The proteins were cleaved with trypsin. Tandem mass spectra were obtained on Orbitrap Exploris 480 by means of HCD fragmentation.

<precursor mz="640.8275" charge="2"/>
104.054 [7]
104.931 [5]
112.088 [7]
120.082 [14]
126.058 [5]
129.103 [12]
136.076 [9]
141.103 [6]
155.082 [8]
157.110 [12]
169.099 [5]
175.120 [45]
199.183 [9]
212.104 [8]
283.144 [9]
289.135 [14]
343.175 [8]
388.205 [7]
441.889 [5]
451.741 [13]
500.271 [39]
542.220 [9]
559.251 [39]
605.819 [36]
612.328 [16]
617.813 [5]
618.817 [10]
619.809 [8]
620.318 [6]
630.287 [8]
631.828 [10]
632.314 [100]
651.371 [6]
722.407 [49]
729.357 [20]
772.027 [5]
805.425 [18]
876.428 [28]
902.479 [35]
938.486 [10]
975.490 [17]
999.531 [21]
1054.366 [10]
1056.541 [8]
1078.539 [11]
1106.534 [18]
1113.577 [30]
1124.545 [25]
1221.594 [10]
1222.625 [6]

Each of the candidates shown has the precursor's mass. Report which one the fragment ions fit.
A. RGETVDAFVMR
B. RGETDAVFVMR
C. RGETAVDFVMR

Candidate B.

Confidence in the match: 99%
Fragment assignments: prec-NH3²⁺ at 632.314, y6 at 722.407, y1 at 175.120, b5 at 559.251, b8 at 876.428, y10 at 1124.545, b7 at 729.357, b10 at 1106.534, b9 at 975.490, imm F at 120.082, y2-NH3 at 289.135, y1-H2O at 157.110, a10 at 1078.539, y8 at 938.486, prec-H2O²⁺ at 631.828, b5-NH3 at 542.220, b6 at 630.287, b3 at 343.175, imm M at 104.054, y3-NH3 at 388.205, imm R-NH3 at 112.088, y5 at 651.371